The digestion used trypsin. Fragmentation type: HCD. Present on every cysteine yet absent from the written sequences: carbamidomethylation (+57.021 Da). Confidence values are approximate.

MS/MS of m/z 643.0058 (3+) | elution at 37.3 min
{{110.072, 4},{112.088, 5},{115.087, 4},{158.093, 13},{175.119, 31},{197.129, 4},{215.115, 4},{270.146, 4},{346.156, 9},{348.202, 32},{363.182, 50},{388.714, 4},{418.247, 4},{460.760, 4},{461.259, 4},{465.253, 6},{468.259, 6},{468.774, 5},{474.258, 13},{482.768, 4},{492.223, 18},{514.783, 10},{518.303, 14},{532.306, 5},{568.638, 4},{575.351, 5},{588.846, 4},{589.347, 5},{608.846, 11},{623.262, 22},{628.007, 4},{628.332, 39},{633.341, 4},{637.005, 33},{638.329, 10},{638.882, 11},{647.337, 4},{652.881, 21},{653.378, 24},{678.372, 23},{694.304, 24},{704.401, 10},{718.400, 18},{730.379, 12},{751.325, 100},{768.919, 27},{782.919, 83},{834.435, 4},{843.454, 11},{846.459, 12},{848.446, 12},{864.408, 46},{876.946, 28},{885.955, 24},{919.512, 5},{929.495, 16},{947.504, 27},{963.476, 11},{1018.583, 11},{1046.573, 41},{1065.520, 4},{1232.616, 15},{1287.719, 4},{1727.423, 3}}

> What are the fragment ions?
* 112.088 = immonium R-NH3
* 158.093 = y1-NH3
* 175.119 = y1
* 197.129 = a2
* 215.115 = y2-NH3
* 270.146 = b5^2
* 346.156 = y3-NH3
* 348.202 = b6^2
* 363.182 = y3
* 468.259 = b4
* 474.258 = b9-NH3^2
* 482.768 = b9^2
* 492.223 = y4
* 532.306 = b10^2
* 588.846 = b11^2
* 589.347 = b11^2 isotope
* 608.846 = b12-NH3^2
* 623.262 = y5
* 637.005 = p-H2O^3
* 652.881 = b13^2
* 653.378 = b13^2 isotope
* 678.372 = b6-NH3
* 694.304 = y6
* 718.400 = b14^2
* 730.379 = y14^2
* 751.325 = y7
* 782.919 = b15^2
* 846.459 = b8-NH3
* 848.446 = b16^2
* 864.408 = y8
* 876.946 = b17^2
* 947.504 = b9-NH3
* 963.476 = y9
* 1046.573 = b10-NH3
* 1232.616 = y12
* 1287.719 = b13-NH3

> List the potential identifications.
(pyro)-QLSRARPATVLGAMEMGR
Conf.: 99%

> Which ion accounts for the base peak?
The m/z 751.325 peak is y7, meaning the last 7 residues (GAMEMGR), charge 1+.

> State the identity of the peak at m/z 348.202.
m/z 348.202 is identified as b6^2, representing the first 6 residues (QLSRAR), charge 2+.

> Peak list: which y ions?
y1, y3, y4, y5, y6, y7, y8, y9, y12 and y14.

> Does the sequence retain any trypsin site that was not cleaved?
Total missed: 1 (after R4).